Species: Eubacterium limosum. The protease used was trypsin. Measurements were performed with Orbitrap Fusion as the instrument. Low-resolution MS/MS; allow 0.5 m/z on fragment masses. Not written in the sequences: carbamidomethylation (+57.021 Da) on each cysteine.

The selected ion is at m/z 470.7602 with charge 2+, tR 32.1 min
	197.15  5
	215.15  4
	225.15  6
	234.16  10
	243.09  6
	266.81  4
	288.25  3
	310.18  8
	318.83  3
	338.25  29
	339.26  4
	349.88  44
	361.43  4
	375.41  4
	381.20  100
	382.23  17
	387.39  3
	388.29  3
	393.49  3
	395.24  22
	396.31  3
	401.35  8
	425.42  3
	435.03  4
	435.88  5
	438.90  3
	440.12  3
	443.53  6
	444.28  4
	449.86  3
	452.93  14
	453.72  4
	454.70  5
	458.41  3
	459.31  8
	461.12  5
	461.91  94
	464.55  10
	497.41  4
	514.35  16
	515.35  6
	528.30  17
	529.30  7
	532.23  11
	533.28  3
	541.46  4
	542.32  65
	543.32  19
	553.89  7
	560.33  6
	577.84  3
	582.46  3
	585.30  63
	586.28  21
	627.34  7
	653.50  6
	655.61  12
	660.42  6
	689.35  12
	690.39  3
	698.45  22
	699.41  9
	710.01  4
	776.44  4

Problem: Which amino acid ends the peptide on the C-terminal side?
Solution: Lysine (K)

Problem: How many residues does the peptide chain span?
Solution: Its length is 8 residues.

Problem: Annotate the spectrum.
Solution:
381.20: y3
461.91: prec-H2O++
542.32: b5-H2O
585.30: y5
349.88: y6++
338.25: b3-H2O
698.45: y6
395.24: b4-H2O
586.28: y5 13C
543.32: b5-H2O 13C
382.23: y3 13C
528.30: y4
689.35: b6-H2O
234.16: y2
699.41: y6 13C
529.30: y4 13C
560.33: b5
225.15: b2-H2O
243.09: b2
776.44: b7-H2O
215.15: a2
396.31: b4-H2O 13C
690.39: b6-H2O 13C

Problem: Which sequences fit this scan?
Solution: ELLGFFSK 99%